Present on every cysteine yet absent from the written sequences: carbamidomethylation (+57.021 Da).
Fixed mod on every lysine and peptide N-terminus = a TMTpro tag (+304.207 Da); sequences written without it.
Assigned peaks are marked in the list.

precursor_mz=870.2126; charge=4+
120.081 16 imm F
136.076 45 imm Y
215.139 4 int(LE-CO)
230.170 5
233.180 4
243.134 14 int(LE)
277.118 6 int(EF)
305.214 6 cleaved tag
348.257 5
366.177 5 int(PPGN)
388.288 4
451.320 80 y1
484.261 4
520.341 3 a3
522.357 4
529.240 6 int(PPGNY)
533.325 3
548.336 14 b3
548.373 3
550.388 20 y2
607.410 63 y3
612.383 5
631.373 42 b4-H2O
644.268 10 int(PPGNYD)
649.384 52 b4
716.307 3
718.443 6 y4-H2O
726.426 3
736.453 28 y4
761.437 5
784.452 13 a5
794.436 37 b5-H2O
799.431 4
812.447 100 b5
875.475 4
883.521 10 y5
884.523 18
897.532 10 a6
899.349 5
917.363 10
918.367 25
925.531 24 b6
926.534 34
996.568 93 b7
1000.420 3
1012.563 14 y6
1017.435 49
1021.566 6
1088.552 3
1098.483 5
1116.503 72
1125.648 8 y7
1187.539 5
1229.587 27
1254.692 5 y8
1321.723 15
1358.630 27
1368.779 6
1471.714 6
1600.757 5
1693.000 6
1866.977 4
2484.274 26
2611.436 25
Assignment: GSVTYIAPPGNYDASDVVLELEFEGVK
Certainty: 99%
Runners-up: none found
Mods: only the fixed ones
Chemical formula: C146[13C]14H247N31[15N]4O50
Theoretical neutral mass: 3476.8212 Da
Share of listed intensity explained: 63%
Bonds covered: 13 of 26
Organism: Rattus norvegicus
Order not shown by the fragments: G1-V3, P8-L19

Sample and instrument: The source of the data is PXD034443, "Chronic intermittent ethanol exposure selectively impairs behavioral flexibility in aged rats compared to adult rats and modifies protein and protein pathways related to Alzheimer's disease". The sample originates from Rattus norvegicus. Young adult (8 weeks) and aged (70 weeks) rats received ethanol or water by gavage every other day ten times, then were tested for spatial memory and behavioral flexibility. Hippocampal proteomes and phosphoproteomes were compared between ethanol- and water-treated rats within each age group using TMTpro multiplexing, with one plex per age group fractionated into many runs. Experimental condition: material: hippocampus; time: aged (70 weeks old at start); tmt mix: ethanol gavage and water gavage rats; fraction: 21. The peptides come from proteins digested with trypsin. The instrument used was Q Exactive HF.